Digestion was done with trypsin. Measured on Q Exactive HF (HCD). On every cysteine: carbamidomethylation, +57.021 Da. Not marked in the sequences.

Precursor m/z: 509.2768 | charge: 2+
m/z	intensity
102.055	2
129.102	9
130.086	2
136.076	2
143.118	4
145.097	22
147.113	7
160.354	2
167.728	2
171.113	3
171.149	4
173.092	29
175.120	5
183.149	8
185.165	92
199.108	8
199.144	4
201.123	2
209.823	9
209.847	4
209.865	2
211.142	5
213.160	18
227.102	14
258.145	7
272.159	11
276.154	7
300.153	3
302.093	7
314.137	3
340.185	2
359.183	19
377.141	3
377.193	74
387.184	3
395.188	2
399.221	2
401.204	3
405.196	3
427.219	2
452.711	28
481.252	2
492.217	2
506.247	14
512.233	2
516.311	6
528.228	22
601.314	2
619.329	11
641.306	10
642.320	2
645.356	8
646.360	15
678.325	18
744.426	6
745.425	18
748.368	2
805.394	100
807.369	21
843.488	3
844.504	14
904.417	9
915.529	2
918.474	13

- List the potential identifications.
  VIGEITEEK - confident, 99%

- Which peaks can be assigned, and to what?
  102.06 → immonium E
129.10 → y1-H2O
130.09 → y1-NH3
147.11 → y1
185.17 → a2
213.16 → b2
258.15 → y2-H2O
276.15 → y2
300.15 → internal IGE
387.18 → y3-H2O
399.22 → b4
401.20 → internal GEIT
405.20 → y3
506.25 → y4
601.31 → y5-H2O
619.33 → y5
748.37 → y6
805.39 → y7
918.47 → y8
Likely interfering peptide: TAVVEGLAQK (2+), giving b2 173.09, b3 272.16, y5 516.31, y6 645.36, y7 744.43, y8 843.49